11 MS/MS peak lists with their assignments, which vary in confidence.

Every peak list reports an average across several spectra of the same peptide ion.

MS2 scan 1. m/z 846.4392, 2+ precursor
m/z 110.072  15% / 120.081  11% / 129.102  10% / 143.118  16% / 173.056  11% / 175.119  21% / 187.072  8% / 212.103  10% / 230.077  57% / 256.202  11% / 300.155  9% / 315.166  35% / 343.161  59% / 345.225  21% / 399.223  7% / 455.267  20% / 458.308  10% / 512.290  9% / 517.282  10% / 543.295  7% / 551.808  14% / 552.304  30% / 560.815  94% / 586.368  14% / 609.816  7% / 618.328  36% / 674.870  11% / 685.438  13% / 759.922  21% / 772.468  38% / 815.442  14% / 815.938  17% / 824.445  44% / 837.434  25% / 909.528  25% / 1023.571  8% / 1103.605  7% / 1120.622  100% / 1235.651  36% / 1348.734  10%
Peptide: E(+43.99)GLIDPNHSVQIGIR
Chance of being right: 0.99
Alternatives: none close
PTMs: carboxylation on E1 | Elemental formula: C72H118N22O25 | Explained intensity: 69% | Order not shown by the fragments: G2-L3, G13-I14
Annotation: Imm-H (110.072) | y1 (175.119) | internal-PN (212.103) | internal-SVQ (315.166) | y3 (345.225) | internal-GLID (399.223) | y8(2+) (455.267) | y4 (458.308) | y9(2+) (512.290) | y10-H2O(2+) (551.808) | y10-NH3(2+) (552.304) | y10(2+) (560.815) | y5 (586.368) | y11-NH3(2+) (609.816) | y11(2+) (618.328) | y12(2+) (674.870) | y6 (685.438) | y14(2+) (759.922) | y7 (772.468) | precursor-H2O(2+) (837.434) | y8 (909.528) | y9 (1023.571) | y10-NH3 (1103.605) | y10 (1120.622) | y11 (1235.651) | y12 (1348.734)

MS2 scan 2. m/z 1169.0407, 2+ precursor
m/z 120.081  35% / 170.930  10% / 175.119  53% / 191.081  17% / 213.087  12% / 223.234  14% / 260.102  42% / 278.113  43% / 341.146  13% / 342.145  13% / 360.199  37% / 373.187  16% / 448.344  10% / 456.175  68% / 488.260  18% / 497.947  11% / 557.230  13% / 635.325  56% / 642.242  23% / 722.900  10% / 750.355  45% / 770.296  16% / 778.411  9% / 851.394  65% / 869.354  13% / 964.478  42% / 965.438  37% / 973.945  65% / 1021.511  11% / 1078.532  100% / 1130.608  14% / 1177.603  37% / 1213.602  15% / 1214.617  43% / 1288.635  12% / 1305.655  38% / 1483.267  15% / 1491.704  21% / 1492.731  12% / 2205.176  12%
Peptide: (+43.01)-FSLPDQDGEQVNLTDFQGQR
Chance of being right: 0.99
Alternatives: none close
PTMs: carbamylation on the N-terminus | Elemental formula: C99H149N29O37 | Explained intensity: 78% | Order not shown by the fragments: P4-D7, G8-E9, F16-Q17, G18-Q19
Annotation: Imm-F (120.081) | y1 (175.119) | b1 (191.081) | internal-PD (213.087) | b2-H2O (260.102) | b2 (278.113) | internal-PDQ (341.146) | y3 (360.199) | b3-H2O (373.187) | internal-PDQD (456.175) | y5 (635.325) | internal-PDQDGE (642.242) | y6 (750.355) | y7 (851.394) | y8 (964.478) | y17-NH3(2+) (965.438) | y17(2+) (973.945) | y9 (1078.532) | y10 (1177.603) | y11-NH3 (1288.635) | y11 (1305.655) | y13 (1491.704) | y13 13C (1492.731)

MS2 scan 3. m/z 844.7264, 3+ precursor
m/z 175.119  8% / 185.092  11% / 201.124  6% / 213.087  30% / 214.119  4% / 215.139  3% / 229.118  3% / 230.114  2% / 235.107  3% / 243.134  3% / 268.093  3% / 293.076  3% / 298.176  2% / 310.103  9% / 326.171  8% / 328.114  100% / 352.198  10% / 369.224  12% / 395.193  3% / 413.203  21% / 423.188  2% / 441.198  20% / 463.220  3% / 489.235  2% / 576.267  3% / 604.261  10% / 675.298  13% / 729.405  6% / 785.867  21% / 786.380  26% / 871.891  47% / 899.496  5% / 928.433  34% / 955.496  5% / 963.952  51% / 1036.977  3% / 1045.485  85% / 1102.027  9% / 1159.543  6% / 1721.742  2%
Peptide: DPDIYAIGDCASCPRPEGGFVPPR
Chance of being right: 0.90
Alternatives: none close
PTMs: none | Elemental formula: C110H166N30O35S2 | Explained intensity: 46% | Order not shown by the fragments: D1-P2, I7-R15, P16-E17, G18-V21
Annotation: y1 (175.119) | a2 (185.092) | b2 (213.087) | b3-H2O (310.103) | internal-PDI (326.171) | b3 (328.114) | y3-NH3 (352.198) | y3 (369.224) | a4 (413.203) | b4-H2O (423.188) | b4 (441.198) | internal-DIYA (463.220) | internal-PDIY (489.235) | a5 (576.267) | b5 (604.261) | b6 (675.298) | y7 (729.405) | y9 (955.496)

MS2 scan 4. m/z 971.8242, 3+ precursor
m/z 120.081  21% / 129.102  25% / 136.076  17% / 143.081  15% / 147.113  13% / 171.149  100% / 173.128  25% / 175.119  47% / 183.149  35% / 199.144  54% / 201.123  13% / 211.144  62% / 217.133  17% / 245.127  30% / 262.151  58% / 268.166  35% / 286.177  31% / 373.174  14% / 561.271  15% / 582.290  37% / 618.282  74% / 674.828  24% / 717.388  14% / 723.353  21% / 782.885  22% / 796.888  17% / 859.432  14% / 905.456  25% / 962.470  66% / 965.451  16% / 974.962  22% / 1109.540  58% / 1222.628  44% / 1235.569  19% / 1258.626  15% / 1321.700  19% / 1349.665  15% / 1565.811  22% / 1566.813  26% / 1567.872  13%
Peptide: VVSIGDINVANDLPFVLFGGMNVLESR with a potassium ion in place of a proton (+37.956 Da); the site is not settled
Chance of being right: 0.90
Alternatives: none close
Annotation: Imm-F (120.081) | a2 (171.149) | internal-SI-CO (173.128) | y1 (175.119) | internal-LP-CO (183.149) | b2 (199.144) | internal-SI (201.123) | internal-LP (211.144) | y2-NH3 (245.127) | y2 (262.151) | b3-H2O (268.166) | b3 (286.177) | internal-SIGD (373.174) | y6 (717.388) | y8 (905.456) | y9 (962.470) | y10 (1109.540) | y11 (1222.628) | b12 (1235.569) | y12 (1321.700) | y25-NH3(2+) (1349.665) | y14 (1565.811) | y14 13C (1566.813)

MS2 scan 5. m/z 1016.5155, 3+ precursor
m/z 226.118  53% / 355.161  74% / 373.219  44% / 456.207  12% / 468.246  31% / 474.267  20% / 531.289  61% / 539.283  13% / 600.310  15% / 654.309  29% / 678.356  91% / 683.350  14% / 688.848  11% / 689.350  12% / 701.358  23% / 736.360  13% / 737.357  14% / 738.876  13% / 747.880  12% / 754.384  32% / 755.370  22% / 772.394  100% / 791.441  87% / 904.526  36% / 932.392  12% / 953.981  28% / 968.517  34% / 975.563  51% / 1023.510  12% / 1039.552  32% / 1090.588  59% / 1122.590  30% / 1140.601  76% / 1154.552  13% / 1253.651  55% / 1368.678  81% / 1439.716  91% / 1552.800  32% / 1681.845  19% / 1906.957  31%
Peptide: AGGK(+58.01)TQTAPVATPQELADYDAIIFGTPTR
Chance of being right: 0.99
Alternatives: none close
PTMs: carboxymethylation on K4 | Elemental formula: C134H211N35O46 | Explained intensity: 69% | Order not shown by the fragments: A1-T12, P13-Q14, P27-R29
Annotation: internal-PQ (226.118) | b4-NH3 (355.161) | y3 (373.219) | b5-NH3 (456.207) | internal-PQEL (468.246) | y4 (474.267) | y5 (531.289) | internal-PQELA (539.283) | internal-PQELAD (654.309) | y6 (678.356) | b8-H2O (755.370) | y7 (791.441) | y8 (904.526) | y17(2+) (953.981) | y9 (975.563) | b11-NH3 (1023.510) | y10 (1090.588) | y11 (1253.651) | y12 (1368.678) | y13 (1439.716) | y14 (1552.800) | y15 (1681.845) | y17 (1906.957)

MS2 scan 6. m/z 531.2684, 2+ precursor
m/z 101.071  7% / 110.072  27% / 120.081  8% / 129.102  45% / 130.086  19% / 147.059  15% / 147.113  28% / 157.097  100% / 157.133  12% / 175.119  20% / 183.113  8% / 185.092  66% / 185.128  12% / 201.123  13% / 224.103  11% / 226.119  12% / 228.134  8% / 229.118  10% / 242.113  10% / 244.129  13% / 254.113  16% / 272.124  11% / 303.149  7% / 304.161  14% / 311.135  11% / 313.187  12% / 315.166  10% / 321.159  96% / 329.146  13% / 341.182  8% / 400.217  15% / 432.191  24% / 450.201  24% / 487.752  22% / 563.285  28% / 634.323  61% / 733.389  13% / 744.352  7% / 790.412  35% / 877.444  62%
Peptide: SPSGVALEC(+71.04)K
Chance of being right: 0.99
Alternatives: none close
PTMs: propionamide on C9 | Elemental formula: C44H76N12O16S | Explained intensity: 82% | Order not shown by the fragments: none
Annotation: y1-H2O (129.102) | y1-NH3 (130.086) | y1 (147.113) | a2 (157.097) | internal-AL-CO (157.133) | b2 (185.092) | internal-AL (185.128) | internal-PSG-H2O (224.103) | internal-GVA (228.134) | internal-PSG (242.113) | a3 (244.129) | b3-H2O (254.113) | b3 (272.124) | y2-H2O (303.149) | b4-H2O (311.135) | internal-SGVA (315.166) | y2 (321.159) | b4 (329.146) | internal-PSGV (341.182) | y3-H2O (432.191) | y3 (450.201) | y9(2+) (487.752) | y4 (563.285) | y5 (634.323) | y6 (733.389) | y7 (790.412) | y8 (877.444)

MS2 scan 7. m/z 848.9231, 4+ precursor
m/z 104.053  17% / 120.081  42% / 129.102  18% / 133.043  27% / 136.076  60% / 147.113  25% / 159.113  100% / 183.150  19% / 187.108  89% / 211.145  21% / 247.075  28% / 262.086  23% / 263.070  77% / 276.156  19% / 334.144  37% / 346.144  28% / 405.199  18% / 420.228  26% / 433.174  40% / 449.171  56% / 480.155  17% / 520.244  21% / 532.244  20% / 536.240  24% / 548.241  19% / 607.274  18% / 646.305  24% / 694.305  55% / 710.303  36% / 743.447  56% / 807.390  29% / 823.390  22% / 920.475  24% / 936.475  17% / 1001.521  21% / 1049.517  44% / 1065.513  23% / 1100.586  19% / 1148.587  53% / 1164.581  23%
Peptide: SITK(+226.08)DQIIEAVAAMSVM(+15.99)DVVELISAMEEK
Chance of being right: 0.45
Alternatives: SITK(+226.08)DQIIEAVAAM(+15.99)SVMDVVELISAMEEK (0.40)
Localization is not certain.
Annotation (best match): Imm-M (104.053) | y1-H2O (129.102) | y1 (147.113) | y2 (276.156) | internal-SVM(+15.99) (334.144) | y3 (405.199) | internal-SVM(+15.99)D (449.171) | y4 (536.240) | y5 (607.274) | y6 (694.305) | y7 (807.390) | y8 (920.475) | y9 (1049.517) | y10 (1148.587)

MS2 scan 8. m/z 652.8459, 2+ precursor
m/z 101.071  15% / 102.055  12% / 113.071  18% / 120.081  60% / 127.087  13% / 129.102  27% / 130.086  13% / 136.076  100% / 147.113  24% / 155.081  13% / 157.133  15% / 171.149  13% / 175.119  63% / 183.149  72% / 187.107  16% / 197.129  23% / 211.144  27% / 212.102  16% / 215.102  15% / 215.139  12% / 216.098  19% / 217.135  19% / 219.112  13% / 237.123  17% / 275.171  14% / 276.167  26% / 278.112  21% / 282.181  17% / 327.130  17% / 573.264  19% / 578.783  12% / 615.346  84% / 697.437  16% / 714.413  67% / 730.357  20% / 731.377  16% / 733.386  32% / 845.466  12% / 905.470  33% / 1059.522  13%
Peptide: Q(+0.98)LYNAPTIVER
Chance of being right: 0.45
Alternatives: QLYN(+0.98)APTIVER (0.10)
Localization is not certain.
Annotation (best match): a1 (102.055) | Imm-Y (136.076) | y1 (175.119) | a2 (215.139) | b5-H2O (573.264) | y6 (714.413)

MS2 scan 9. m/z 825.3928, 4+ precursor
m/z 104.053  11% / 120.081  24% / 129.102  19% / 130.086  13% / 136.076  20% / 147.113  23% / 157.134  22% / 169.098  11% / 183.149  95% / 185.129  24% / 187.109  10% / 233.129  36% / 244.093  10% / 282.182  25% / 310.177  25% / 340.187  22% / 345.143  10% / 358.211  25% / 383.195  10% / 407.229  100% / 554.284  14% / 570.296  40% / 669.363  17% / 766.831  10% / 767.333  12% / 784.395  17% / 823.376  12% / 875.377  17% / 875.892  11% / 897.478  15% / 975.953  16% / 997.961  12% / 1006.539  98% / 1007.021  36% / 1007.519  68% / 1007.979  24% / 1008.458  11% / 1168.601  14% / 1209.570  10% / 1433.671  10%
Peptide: NTMEDAGALPIEVDVSNLNM(+15.99)GDVIDVYPYK
Chance of being right: 0.45
Alternatives: NTM(+15.99)EDAGALPIEVDVSNLNMGDVIDVYPYK (0.45)
Localization is not certain.
Annotation (best match): Imm-M (104.053) | y1-H2O (129.102) | y1-NH3 (130.086) | Imm-Y (136.076) | y1 (147.113) | internal-DAG (244.093) | internal-ALP (282.182) | y2 (310.177) | internal-PIE (340.187) | y3 (407.229) | internal-PIEVD (554.284) | y4 (570.296) | y5 (669.363) | y6 (784.395) | y7 (897.478) | y10 (1168.601)

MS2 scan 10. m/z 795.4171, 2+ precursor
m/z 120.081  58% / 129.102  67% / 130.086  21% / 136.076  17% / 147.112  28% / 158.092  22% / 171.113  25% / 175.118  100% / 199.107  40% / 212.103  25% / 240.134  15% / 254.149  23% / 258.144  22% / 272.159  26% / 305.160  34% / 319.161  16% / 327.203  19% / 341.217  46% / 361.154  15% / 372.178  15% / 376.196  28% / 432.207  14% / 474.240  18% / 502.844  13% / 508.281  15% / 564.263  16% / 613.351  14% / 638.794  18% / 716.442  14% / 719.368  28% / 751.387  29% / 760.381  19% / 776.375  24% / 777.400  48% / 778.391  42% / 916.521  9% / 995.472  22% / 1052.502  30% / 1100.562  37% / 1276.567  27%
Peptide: KEELLTTQEELQ(+0.98)K
Chance of being right: 0.70
Alternatives: KEELLTTQ(+0.98)EELQK (0.20)
Localization is not certain.
Annotation (best match): y1-H2O (129.102) | y1-NH3 (130.086) | y1 (147.112) | b2-H2O (240.134) | b2 (258.144) | b5 (613.351)

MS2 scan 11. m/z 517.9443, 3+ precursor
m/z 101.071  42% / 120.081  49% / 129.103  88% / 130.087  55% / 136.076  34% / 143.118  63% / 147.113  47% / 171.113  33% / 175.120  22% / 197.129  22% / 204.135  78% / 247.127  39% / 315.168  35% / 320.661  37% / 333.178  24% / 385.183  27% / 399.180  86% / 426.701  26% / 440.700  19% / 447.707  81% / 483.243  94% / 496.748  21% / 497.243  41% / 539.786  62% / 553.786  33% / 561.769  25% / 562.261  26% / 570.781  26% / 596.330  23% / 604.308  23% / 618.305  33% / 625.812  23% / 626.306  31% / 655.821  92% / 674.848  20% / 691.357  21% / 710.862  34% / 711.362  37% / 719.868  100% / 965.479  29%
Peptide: LGIQAFEPVLIEGK, carrying a potassium ion in place of a proton (+37.956 Da) at an undetermined site
Chance of being right: 0.90
Alternatives: none close
Annotation: Imm-Q (101.071) | Imm-F (120.081) | y1-H2O (129.103) | y1-NH3 (130.087) | a2 (143.118) | y1 (147.113) | b2 (171.113) | internal-PV (197.129) | y2 (204.135) | y3-H2O (315.168) | y3 (333.178) | y11-H2O(2+) (625.812) | y11-NH3(2+) (626.306) | y12(2+) (691.357) | y13-H2O(2+) (710.862) | y13-NH3(2+) (711.362) | y13(2+) (719.868)

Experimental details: Organism(s): Escherichia coli. Peptide fragmentation: HCD.